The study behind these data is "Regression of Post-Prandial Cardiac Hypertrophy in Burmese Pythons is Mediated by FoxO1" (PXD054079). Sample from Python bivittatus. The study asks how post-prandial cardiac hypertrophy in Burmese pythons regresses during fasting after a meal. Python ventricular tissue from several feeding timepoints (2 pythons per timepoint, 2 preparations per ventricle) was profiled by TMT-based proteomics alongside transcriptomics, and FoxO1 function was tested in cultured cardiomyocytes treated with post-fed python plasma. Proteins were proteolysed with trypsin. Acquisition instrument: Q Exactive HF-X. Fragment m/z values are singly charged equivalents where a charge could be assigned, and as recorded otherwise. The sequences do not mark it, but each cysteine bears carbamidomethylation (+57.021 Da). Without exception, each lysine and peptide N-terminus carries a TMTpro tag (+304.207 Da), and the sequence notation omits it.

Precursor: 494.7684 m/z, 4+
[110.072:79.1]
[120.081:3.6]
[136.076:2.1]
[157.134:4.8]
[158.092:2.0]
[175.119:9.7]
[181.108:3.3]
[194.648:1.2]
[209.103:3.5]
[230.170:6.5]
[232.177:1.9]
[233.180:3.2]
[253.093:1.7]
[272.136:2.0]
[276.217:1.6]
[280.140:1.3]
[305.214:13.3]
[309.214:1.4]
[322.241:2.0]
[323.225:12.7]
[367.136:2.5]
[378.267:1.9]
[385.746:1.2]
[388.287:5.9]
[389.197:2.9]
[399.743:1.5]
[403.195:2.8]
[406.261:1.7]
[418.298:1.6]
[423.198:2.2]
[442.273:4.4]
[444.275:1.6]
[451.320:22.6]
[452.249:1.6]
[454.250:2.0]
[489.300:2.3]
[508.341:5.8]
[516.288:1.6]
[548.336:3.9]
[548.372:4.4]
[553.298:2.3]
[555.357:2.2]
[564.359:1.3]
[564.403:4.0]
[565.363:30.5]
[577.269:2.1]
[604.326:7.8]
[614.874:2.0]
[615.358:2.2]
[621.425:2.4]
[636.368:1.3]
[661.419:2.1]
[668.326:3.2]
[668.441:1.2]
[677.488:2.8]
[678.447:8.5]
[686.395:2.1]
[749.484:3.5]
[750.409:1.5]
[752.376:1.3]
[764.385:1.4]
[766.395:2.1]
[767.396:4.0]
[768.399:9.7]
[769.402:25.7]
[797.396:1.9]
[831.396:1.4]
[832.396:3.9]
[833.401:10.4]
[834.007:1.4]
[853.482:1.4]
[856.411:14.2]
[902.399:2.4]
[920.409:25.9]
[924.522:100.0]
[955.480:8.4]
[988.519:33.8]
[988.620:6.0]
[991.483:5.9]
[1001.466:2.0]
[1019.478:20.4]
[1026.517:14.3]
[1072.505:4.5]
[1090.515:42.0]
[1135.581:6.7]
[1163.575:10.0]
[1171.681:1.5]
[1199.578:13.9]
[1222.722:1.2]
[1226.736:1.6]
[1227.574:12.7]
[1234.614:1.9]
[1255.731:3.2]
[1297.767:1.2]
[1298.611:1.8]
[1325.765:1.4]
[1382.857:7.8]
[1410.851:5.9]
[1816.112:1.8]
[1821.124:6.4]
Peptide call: M[+15.9949]TN[+0.9840]HDVAHAINK (prob. 0.99)
Formula: C72[13C]14H140N20[15N]4O26S; Explained intensity: 50%; Bonds covered: 11 of 11; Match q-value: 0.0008; Source protein: Annexin (ANXA6, A0A9F2NVL4); Location: 364-375; Residues whose order the peaks leave open: none
Fragment annotation: {"451.320": "y1", "565.363": "y2", "678.447": "y3", "749.484": "y4", "1171.681": "y8", "452.249": "b1", "553.298": "b2", "668.326": "b3", "403.195": "b4++", "920.409": "b5", "1019.478": "b6", "1090.515": "b7", "1227.574": "b8", "1298.611": "b9", "548.336": "y2-NH3", "661.419": "y3-NH3", "489.300": "b2-CH4SO", "604.326": "b3-CH4SO", "856.411": "b5-CH4SO", "902.399": "b5-H2O", "955.480": "b6-CH4SO", "1001.466": "b6-H2O", "1026.517": "b7-CH4SO", "1072.505": "b7-H2O", "1163.575": "b8-CH4SO", "1234.614": "b9-CH4SO", "991.483": "a6", "1199.578": "a8", "280.140": "int(AHA)", "423.198": "int(HDVA)", "110.072": "imm(H)", "305.214": "tag ion"}